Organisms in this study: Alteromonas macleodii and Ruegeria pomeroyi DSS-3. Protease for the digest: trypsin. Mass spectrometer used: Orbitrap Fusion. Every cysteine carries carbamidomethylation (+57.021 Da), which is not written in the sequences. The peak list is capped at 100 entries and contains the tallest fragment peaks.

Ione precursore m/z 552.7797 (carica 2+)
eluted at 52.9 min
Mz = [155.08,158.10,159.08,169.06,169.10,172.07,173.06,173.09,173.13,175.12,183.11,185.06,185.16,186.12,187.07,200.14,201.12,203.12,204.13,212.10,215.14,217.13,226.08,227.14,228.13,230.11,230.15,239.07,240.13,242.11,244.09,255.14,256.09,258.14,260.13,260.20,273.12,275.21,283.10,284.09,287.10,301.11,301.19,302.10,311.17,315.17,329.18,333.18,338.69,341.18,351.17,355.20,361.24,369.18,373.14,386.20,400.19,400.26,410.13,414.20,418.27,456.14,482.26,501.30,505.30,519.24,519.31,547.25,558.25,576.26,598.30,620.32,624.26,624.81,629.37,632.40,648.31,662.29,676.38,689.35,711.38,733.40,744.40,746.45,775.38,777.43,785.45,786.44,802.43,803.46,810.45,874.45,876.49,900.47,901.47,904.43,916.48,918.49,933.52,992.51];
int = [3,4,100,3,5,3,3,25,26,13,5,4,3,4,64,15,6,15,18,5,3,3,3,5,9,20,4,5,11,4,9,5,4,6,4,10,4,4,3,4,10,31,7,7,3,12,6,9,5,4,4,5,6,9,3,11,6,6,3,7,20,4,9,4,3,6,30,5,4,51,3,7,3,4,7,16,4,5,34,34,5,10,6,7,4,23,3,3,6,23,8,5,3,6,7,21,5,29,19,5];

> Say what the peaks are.
- 260.20: y2 +IK
- 361.24: y3 +T
- 418.27: y4 +G
- 519.31: y5 +T
- 632.40: y6 +L
- 803.46: y8 +GN
- 918.49: y9 +D
- 187.07: b2 +DA
- 302.10: b3 +D
- 400.26: y4-18
- 501.30: y5-18
- 785.45: y8-18
- 900.47: y9-18
- 169.06: b2-18
- 284.09: b3-18
- 456.14: b5-17
- 159.08: a2
- 242.11: int(TGT-18)
- 244.09: int(ADG)
- 260.13: int(TGT)
- 287.10: int(DGN)
- 311.17: int(NLT-18)
- 329.18: int(NLT)
- 386.20: int(GNLT)

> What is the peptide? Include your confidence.
DADGNLTGTIK
How sure: confident, 99%
Competing matches: none close

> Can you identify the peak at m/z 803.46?
Identity of m/z 803.46: y8 - the last 8 residues (GNLTGTIK), charge 1+.